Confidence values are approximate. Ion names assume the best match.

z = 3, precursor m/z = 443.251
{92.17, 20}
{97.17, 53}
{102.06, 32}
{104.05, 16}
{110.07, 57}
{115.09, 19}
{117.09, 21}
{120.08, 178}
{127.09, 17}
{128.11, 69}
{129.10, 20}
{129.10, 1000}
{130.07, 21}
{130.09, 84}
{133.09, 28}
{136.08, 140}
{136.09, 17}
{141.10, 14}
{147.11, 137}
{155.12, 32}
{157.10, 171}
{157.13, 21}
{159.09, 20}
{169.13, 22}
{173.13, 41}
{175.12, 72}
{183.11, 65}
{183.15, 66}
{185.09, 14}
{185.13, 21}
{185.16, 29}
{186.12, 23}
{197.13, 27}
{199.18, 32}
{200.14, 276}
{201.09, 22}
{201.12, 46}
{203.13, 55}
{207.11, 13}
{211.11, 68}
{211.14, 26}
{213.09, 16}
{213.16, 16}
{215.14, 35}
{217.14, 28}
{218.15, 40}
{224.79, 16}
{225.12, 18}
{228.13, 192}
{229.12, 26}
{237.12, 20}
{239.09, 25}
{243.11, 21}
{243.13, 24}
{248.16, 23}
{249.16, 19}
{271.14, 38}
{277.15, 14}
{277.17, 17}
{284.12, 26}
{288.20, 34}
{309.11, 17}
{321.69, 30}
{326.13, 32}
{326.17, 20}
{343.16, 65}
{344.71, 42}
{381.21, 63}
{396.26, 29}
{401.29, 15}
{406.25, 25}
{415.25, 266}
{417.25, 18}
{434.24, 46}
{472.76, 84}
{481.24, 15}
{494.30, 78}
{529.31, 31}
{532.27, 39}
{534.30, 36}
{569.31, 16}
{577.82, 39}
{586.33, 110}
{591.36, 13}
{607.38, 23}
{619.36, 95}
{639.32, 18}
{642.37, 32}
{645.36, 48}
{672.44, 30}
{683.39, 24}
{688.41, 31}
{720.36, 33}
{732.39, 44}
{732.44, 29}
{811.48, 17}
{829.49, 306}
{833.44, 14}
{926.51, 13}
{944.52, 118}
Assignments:
  129.10 a2
  130.09 y1-NH3
  147.11 y1
  157.10 b2
  159.09 immonium W
  183.15 int. PL-CO
  185.09 int. DP-CO
  186.12 int. GK
  200.14 int. NL-CO
  201.12 int. LD-CO
  211.14 int. PL
  213.09 int. DP
  228.13 int. NL
  229.12 int. LD
  248.16 y2
  271.14 b3
  326.17 int. LDP
  343.16 int. NLD
  396.26 int. PLGK
  406.25 y7-H2O^2
  415.25 y7^2
  434.24 y3
  472.76 y8^2
  481.24 b5-H2O
  529.31 y9^2
  577.82 y10-NH3^2
  586.33 y10^2
  619.36 y5
  683.39 int. PLGKWT
  732.44 y6
  811.48 y7-H2O
  829.49 y7
  926.51 y8-H2O
  944.52 y8
Top hit: GVNLDPLGKWTK - almost certain, 99%
PTMs: none
Theoretical neutral mass: 1326.7296 Da
Share of listed intensity explained: 61%
Backbone bonds with an ion: 9 of 11
Source protein: LD11307p (Dmel\CG8545, A1Z909)
Residues: 383-394
Measured neutral mass: 1326.731 Da
Stretches of unproven order: G1-V2, G8-K9
Probable second peptide in the scan: YKLEDALLYAK, charge 3, m/z 442.92; its peaks: y2 218.15, y3 381.21, y4 494.30, y5 607.38, b6 720.36, b7 833.44

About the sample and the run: Source organism: Drosophila melanogaster. The sample: strain: S2R+; material: cells; genotype: control knockdown (lacZ dsRNA). Proteolysis: trypsin. Which instrument and fragmentation? Q Exactive Plus and HCD.